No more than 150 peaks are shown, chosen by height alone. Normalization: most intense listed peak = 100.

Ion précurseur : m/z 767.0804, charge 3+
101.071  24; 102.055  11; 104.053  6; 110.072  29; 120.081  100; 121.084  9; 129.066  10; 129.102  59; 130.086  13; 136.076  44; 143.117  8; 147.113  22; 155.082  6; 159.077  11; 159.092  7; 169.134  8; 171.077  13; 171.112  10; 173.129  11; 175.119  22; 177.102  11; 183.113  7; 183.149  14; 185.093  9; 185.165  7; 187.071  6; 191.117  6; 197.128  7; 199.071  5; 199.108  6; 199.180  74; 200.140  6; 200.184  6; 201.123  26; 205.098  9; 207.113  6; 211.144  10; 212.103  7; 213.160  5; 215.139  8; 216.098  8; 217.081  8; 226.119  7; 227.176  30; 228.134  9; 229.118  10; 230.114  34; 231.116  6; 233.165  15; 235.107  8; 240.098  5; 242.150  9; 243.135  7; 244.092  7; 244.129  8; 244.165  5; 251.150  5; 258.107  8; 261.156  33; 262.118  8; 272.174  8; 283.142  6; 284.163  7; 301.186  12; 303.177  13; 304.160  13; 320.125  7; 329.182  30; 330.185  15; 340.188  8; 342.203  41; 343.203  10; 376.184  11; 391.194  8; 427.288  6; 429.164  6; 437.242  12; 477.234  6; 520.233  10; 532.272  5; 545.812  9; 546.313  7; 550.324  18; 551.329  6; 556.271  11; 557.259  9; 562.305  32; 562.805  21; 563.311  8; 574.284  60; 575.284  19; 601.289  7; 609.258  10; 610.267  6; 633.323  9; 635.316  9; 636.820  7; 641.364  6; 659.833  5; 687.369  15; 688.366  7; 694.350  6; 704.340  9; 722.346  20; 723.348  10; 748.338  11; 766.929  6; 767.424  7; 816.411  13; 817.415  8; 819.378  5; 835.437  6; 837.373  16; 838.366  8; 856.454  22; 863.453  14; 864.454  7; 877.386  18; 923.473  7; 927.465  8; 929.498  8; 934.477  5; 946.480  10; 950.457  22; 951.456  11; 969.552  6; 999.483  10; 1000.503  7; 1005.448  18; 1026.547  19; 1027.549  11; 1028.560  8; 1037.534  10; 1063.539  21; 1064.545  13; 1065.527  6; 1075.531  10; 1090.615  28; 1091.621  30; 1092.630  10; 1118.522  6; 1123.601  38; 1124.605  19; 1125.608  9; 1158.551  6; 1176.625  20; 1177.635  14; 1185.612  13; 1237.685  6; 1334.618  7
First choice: LLDISGPTHELPPIELPTDNK
ID confidence: 0.99
Modified residues: none | Calculated mass: 2298.2107 Da | Precursor mass error: +3.8 ppm | Matched intensity: 41% | Bonds covered: 13 of 20 | Protein: Protein no-on-transient A (nonA-l, Q7JPC7) | Position in protein: 252-272 | Precursor neutral mass: 2298.219 Da | Residues whose order the peaks leave open: I4-E10
Peak identities:
147.113	y1
261.156	y2
376.184	y3
477.234	y4
574.284	y5
687.369	y6
816.411	y7
929.498	y8
1026.547	y9
1123.601	y10
562.305	y10^2
227.176	b2
342.203	b3
1063.539	b10
532.272	b10^2
1176.625	b11
129.102	y1-H2O
130.086	y1-NH3
244.129	y2-NH3
230.114	y4-H2O^2
556.271	y5-H2O
557.259	y5-NH3
199.180	a2
340.188	int(ELP)
437.242	int(ELPP)
550.324	int(PPIEL)
102.055	immonium E
110.072	immonium H
200.184	a2+i
343.203	b3+i
551.329	int(PPIEL)+i
562.805	y10^2+i
563.311	y10^2+2i
575.284	y5+i
688.366	y6+i
817.415	y7+i
1027.549	y9+i
1028.560	y9+2i
1064.545	b10+i
1124.605	y10+i
1125.608	y10+2i
1177.635	b11+i

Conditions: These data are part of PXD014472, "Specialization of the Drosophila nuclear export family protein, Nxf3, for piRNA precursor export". Sampled organism(s): Drosophila melanogaster. Experimental condition: strain: w1118; material: ovary; genotype: wild type (control); time: 3-5 days old; treatment: Nxf3 immunoprecipitation; extract: anti-Nxf3 immunoprecipitate, on-bead trypsin digest. Proteins were subjected to digestion with trypsin. For these measurements the instrument was Q Exactive HF and fragmentation was done by HCD.